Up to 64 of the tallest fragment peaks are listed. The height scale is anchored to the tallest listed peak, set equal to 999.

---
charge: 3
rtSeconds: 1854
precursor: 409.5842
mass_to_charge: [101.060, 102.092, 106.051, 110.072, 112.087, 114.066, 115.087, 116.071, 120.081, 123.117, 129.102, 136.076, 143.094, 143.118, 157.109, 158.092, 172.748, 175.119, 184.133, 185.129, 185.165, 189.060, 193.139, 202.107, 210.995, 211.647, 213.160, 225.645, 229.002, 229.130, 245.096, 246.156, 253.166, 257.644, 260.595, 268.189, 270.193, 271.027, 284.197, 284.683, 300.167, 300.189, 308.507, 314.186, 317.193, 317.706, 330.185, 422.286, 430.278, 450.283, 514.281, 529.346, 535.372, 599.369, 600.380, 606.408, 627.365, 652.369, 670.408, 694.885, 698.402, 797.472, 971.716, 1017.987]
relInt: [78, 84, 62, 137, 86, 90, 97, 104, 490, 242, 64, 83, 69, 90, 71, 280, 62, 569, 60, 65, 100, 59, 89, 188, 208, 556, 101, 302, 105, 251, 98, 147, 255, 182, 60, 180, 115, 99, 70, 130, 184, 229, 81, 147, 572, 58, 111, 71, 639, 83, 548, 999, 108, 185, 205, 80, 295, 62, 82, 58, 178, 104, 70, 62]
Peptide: IRPM[Oxidation]IAVLAAR
ID confidence: near certain
Lower-ranked matches: none
Mods: oxidation on M4
Protein match: Octaprenyl diphosphate synthase (ispB, P0AD57)
Protein positions: 47-57
Species: Escherichia coli
Peak assignments: 112.087 imm(R-NH3) | 157.109 y1-H2O | 158.092 y1-NH3 | 175.119 y1 | 185.129 internal IA | 185.165 internal VL-CO | 213.160 internal VL | 229.130 y2-NH3 | 245.096 internal PM[Oxidation] | 246.156 y2 | 253.166 b2-NH3 | 257.644 b4^2+ | 270.193 b2 | 284.197 internal IAV | 300.167 y3-NH3 | 314.186 b5^2+ | 317.193 y3 | 430.278 y4 | 450.283 b4-CH4SO | 514.281 b4 | 529.346 y5 | 599.369 a5 | 600.380 y6 | 627.365 b5 | 670.408 a6 | 698.402 b6 | 797.472 b7

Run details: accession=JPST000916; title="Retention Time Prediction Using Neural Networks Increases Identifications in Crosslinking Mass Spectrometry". Sampled organism(s): Escherichia coli. Sample details: strain: K-12 BW25113; material: cell lysate (soluble high molecular weight proteome); treatment: crosslinked with disuccinimidyl suberate; extract: SEC fractions pooled, SCX and hSAX fractionation; fraction: SCX 18, hSAX 10. Peptides were generated by digestion with trypsin. Instrument | Q Exactive.